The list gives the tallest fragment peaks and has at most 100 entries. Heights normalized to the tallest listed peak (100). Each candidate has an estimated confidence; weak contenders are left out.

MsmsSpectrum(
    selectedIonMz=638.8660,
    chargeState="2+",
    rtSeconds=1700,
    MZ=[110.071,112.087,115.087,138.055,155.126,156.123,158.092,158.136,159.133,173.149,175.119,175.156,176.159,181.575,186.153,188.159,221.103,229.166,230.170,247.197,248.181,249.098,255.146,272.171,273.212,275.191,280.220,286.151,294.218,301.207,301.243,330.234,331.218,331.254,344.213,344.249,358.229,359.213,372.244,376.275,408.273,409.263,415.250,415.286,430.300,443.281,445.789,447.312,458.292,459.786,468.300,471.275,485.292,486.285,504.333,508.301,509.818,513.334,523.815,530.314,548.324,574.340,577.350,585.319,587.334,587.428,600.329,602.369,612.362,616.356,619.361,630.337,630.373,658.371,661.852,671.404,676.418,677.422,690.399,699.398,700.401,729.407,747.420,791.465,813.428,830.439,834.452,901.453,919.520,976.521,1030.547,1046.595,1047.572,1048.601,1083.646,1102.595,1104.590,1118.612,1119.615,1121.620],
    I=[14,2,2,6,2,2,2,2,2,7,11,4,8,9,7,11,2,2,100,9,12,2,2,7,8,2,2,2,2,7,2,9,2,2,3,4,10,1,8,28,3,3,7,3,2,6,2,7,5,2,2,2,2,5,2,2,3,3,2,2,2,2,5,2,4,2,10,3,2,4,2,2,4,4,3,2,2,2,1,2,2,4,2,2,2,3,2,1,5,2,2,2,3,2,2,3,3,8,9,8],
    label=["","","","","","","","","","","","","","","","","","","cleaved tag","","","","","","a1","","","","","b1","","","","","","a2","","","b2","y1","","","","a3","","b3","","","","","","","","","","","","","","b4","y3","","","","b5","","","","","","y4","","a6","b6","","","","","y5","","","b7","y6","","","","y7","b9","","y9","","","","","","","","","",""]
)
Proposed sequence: [TMT6plex]-AAASGAAGDK[TMT6plex] - 0.99
Chemical formula: C48[13C]8H95N13[15N]2O18
Matched intensity: 38%
Bond coverage: 8 of 9
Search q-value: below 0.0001
Protein: Cytoskeleton-associated protein 5 (Ckap5, A2AGT5)
Taxon: Mus musculus
Residues the ladder does not order: G8-D9

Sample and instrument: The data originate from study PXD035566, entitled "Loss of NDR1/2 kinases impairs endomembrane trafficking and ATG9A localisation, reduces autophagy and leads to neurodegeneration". Sample organism: Mus musculus. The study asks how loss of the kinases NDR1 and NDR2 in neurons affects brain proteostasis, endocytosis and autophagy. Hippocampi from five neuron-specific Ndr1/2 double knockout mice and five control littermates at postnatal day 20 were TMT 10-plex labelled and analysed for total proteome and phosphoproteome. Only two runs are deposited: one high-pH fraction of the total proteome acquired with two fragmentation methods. Sample details: strain: C57BL/6J background; material: hippocampus; time: postnatal day 20; extract: total proteome (phospho-enrichment flow-through), high-pH reversed-phase fraction; tmt mix: 5 control and 5 Ndr1/2 double knockout hippocampi; fraction: high-pH fraction 4. Proteins were subjected to digestion with trypsin. Instrument = Orbitrap Eclipse; fragmentation = HCD.